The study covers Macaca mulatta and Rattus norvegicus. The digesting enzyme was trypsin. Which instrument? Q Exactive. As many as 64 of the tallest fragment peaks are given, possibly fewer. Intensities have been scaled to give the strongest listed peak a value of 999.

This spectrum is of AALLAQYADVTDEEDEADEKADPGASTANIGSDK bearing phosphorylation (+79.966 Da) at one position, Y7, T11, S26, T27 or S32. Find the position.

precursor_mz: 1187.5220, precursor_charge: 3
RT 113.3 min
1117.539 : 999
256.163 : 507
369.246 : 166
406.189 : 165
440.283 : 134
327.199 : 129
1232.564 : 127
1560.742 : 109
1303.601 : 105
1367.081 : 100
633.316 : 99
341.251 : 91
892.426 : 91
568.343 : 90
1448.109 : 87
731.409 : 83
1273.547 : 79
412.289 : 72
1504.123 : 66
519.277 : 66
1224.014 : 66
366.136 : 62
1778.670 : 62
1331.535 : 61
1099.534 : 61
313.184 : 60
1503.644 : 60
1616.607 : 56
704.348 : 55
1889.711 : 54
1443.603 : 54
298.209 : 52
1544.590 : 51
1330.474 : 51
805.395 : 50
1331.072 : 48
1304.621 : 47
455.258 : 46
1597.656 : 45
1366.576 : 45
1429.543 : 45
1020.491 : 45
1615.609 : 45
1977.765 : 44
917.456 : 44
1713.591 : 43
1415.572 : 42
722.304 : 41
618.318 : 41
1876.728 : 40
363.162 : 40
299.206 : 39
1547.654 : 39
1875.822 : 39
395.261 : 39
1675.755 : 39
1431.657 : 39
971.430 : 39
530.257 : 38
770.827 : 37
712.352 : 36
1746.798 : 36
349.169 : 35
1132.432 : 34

The position is T11, as in AALLAQYADVT(+79.97)DEEDEADEKADPGASTANIGSDK. b7 at 731.409, b9 at 917.456 and y27^2 at 1415.572 will fit T11 but will not fit Y7. Looking at y12 at 1117.539, y13 at 1232.564 and y16 at 1560.742, the match is with T11, not with S26. The assignment to T11 agrees with y12 at 1117.539, y13 at 1232.564 and y16 at 1560.742, while the assignment to T27 does not.

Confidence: firm
Ions assigned: {"b3": 256.163, "internal ALL": 298.209, "internal LAQ": 313.184, "a4": 341.251, "y3": 349.169, "internal AQY": 363.162, "b4": 369.246, "y4": 406.189, "a5": 412.289, "b5": 440.283, "y5": 519.277, "b6": 568.343, "y6": 633.316, "y7": 704.348, "b7": 731.409, "y8": 805.395, "y9": 892.426, "b9": 917.456, "y11": 1020.491, "y12-H2O": 1099.534, "y12": 1117.539, "y24-H3PO4^2": 1224.014, "y13": 1232.564, "y25-H3PO4^2": 1273.547, "y14": 1303.601, "y26-H3PO4^2": 1331.072, "y27-H3PO4^2": 1366.576, "y27-H3PO4^2+i": 1367.081, "y27^2": 1415.572, "y28-H3PO4^2": 1448.109, "y30-H3PO4^2": 1547.654, "y16": 1560.742, "b31-H2O^2": 1597.656, "y17": 1675.755, "y18": 1746.798, "y19": 1875.822}